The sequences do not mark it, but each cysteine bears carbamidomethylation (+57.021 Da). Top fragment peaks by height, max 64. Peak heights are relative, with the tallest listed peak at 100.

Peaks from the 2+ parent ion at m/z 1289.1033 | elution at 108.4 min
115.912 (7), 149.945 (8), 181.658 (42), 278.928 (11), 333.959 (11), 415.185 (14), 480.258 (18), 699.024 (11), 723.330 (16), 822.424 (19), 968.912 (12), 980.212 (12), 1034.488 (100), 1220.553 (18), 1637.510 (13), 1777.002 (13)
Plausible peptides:
  DAIDVATSLVDDAAADPDVAGDAFSR, probability 0.60
Annotation: y(4) 480.258 | y(7) +AGD 723.330 | y(8) +V 822.424 | y(10) +PD 1034.488 | y(12) +AD 1220.553 | b(4) 415.185

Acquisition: The sample originates from Mycobacterium tuberculosis H37Rv. Enzyme used for proteolysis: trypsin. The mass spectrometer used for acquisition was Orbitrap Eclipse.